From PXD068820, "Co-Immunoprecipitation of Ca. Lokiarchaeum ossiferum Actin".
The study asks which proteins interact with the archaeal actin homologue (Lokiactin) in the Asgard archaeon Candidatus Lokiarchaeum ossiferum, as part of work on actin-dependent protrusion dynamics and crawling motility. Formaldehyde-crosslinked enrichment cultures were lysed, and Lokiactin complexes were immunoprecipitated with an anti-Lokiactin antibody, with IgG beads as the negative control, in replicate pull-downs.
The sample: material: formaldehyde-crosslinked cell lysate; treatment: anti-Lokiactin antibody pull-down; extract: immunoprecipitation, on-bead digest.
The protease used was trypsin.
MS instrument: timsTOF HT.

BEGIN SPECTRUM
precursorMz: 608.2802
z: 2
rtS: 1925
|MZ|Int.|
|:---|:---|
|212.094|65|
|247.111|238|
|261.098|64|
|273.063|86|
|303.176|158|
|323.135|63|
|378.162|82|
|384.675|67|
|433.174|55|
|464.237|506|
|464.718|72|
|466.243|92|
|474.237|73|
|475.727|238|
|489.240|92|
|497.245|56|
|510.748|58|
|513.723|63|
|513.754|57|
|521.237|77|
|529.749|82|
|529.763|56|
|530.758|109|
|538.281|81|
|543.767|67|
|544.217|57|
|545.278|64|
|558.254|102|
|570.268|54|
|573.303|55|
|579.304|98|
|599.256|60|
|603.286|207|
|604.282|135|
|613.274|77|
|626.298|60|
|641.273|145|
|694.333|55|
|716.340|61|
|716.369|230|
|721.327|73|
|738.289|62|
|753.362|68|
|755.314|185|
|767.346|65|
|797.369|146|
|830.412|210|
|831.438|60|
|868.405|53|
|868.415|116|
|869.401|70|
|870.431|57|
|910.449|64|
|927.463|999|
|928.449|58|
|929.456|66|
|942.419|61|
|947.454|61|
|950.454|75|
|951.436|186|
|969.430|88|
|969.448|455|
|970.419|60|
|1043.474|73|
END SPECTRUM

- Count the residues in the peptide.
  11 residues.

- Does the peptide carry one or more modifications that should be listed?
  Negative.

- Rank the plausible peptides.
  TAMEAHNITPM
ID confidence: 0.99
Competing matches: -

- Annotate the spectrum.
  247.111 -> y2; 1043.474 -> y9; 433.174 -> b4; 641.273 -> b6; 755.314 -> b7; 378.162 -> b7(2+); 868.405 -> b8; 969.448 -> b9; 558.254 -> y5-NH3; 694.333 -> y6-H2O; 513.723 -> y9-NH3(2+); 738.289 -> b7-NH3; 951.436 -> b9-H2O; 613.274 -> a6; 466.243 -> internal HNIT

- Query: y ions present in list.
  y2 and y9.

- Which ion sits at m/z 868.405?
  The ion b8 accounts for m/z 868.405: the first 8 residues (TAMEAHNI), charge 1+.

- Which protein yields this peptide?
  3-ketoacyl-CoA thiolase (NEF87_001314, A0ABY6HRC0), residues 305 to 315.

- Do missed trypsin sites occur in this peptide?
  Zero missed sites.